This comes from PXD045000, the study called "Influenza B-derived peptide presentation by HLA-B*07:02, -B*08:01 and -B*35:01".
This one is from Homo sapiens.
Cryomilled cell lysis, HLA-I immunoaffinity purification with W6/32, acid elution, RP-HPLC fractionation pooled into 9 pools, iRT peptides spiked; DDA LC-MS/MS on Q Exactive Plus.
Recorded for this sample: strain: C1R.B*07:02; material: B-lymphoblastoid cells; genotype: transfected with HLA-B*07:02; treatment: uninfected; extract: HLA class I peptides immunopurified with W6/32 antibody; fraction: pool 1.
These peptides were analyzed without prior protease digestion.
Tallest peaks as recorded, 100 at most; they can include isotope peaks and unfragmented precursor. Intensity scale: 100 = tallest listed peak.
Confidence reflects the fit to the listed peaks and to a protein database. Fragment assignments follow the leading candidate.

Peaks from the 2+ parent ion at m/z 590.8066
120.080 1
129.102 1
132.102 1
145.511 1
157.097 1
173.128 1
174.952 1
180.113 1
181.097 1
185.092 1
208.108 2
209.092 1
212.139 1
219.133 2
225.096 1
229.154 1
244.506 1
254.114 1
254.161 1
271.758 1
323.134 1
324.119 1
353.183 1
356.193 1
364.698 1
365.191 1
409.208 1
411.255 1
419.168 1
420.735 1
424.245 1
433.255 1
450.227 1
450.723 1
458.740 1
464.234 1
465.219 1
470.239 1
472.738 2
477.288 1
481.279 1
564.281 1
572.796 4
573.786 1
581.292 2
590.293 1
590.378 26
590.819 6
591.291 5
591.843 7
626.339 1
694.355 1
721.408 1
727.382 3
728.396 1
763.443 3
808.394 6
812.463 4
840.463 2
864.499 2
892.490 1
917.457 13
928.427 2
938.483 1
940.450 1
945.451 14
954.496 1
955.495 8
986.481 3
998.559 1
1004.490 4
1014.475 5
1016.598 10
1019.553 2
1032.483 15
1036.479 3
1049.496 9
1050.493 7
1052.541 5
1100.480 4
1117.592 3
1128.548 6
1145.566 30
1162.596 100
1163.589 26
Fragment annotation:
y1+ +L	132.102
y2+ +S	219.133
y3+ +H	356.193
y4+ +N	470.239
y5+ +R	626.339
y6+ +T	727.382
y7+ +L	840.463
y7++	420.735
y8+ +D	955.495
y9+ +P	1052.541
b9+	1049.496
y8-NH3+	938.483
b2-H2O+	208.108
b2-NH3+	209.092
b3-H2O+	323.134
b3-NH3+	324.119
b6-NH3+	694.355
b7-NH3+	808.394
b8-NH3+	945.451
b8-H2O++	472.738
b9-NH3+	1032.483
b9+ isotope	1050.493
Assignment: QPDLTRNHSL
Certainty: confident, 99%
PTMs: none
Precursor mass error: -0.8 ppm
Intensity explained: 22%
Bond coverage: 9 of 9
From protein: E3 ubiquitin-protein ligase HECW2 (HECW2, Q9P2P5)
Location: 1102-1111
Taxon: Homo sapiens
Neutral mass: 1179.599 Da